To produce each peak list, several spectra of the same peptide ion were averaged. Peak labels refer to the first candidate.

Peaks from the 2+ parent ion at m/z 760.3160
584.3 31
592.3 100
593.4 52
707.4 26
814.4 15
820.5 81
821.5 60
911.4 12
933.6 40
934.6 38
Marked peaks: 592.3 -> y5+ | 820.5 -> y7+ +NN | 933.6 -> y8+ +I | 814.4 -> b7+ | 911.4 -> b8-NH3+ | 593.4 -> y5+ 13C
Rank 1: S(ph)SSNMINNPSNFK
Assignment confidence: 30%
Lower-ranked matches: SSS(ph)NMINNPSNFK, 30%; SS(ph)SNMINNPSNFK, 30%

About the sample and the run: The biological source of the sample is Plasmodium falciparum. Fragmentation mode: CID. MS2 resolution: low (0.5 m/z tolerance).